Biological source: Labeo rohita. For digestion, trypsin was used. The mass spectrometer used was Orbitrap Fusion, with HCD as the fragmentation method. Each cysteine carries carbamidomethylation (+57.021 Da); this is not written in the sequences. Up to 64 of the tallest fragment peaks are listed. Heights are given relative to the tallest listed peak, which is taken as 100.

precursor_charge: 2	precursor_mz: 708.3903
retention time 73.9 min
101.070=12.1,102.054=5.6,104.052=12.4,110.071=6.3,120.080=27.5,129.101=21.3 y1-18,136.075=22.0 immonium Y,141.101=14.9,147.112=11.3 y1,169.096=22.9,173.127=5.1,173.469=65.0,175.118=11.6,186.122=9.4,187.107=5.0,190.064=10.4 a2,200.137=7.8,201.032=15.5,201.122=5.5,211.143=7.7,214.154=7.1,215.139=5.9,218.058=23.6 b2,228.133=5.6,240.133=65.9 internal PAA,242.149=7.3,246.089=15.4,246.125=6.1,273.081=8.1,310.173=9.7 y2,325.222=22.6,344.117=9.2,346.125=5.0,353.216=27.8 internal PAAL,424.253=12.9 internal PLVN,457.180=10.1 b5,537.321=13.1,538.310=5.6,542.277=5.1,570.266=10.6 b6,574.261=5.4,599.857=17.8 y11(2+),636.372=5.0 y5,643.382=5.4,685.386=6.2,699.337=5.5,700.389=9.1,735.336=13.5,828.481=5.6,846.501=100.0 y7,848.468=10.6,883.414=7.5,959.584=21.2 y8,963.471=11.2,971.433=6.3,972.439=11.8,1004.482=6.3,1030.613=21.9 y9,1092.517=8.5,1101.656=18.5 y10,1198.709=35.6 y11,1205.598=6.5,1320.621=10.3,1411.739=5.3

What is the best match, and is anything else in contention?
GCPAALPLVNIYK - 99%